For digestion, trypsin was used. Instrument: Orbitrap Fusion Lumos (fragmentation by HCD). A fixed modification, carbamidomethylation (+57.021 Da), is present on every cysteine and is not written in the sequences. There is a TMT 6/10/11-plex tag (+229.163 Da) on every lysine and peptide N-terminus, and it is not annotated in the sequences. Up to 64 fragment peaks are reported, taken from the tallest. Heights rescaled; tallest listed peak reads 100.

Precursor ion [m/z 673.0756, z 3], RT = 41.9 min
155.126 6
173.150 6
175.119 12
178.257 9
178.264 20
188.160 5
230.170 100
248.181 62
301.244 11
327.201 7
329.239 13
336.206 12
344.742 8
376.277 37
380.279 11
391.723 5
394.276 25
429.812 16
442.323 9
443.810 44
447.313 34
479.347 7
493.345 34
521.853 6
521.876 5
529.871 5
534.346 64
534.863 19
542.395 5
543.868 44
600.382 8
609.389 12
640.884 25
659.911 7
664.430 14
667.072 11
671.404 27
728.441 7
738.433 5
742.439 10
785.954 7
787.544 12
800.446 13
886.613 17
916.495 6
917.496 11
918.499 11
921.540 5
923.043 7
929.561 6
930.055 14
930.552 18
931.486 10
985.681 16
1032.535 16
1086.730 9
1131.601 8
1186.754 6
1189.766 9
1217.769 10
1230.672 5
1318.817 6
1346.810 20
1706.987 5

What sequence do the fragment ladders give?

Precursor (3+) at m/z 673.0756: neutral mass 2016.205 Da.

y series | from C-terminus | start H2O + H+ (19.018):
y1 376.277: +357.259 = K(+229.16)
y2 447.313: +71.036 = A
y3 534.346: +87.033 = S
y4 671.404: +137.058 = H
y5 800.446: +129.042 = E
y6 931.486: +131.040 = M
y7 1032.535: +101.049 = T
y8 1131.601: +99.066 = V
y9 1230.672: +99.071 = V
The whole peptide (MH+) lies 786.54 above the last y ion, matching a gap, not read here

b ladder as read from the N-terminus, with a proton (1.007) as the base:
b? 787.544: +786.537 = a gap, not read here
b? 886.613: +99.069 = V
b? 985.681: +99.068 = V
b? 1086.730: +101.049 = T
b? 1217.769: +131.039 = M
b? 1346.810: +129.041 = E

What the steps support is [786.537]VVTMEHSAK; they leave the rest open.

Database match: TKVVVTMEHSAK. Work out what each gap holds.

786.537 = (+229.16)-TK(+229.16)V (calculated 786.537)
Whole peptide: calculated 2016.201 Da, measured 2016.205.

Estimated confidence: 99%
Assigned peaks: [(230.170, "cleaved tag"), (534.346, "y3"), (443.810, "b4^2+"), (543.868, "b6^2+"), (376.277, "y1"), (493.345, "b5^2+"), (447.313, "y2"), (671.404, "y4"), (394.276, "b3^2+"), (1346.810, "b8"), (534.863, "b6-18^2+"), (886.613, "b4"), (985.681, "b5"), (1032.535, "y7"), (800.446, "y5"), (609.389, "b7^2+"), (787.544, "b3"), (336.206, "y4^2+"), (667.072, "precursor-18^3+"), (931.486, "y6"), (742.439, "b9^2+"), (1217.769, "b7"), (1086.730, "b6"), (344.742, "b2^2+"), (600.382, "b7-18^2+"), (1131.601, "y8"), (785.954, "b10^2+"), (327.201, "y4-18^2+"), (1318.817, "a8"), (1230.672, "y9"), (391.723, "y5-18^2+")]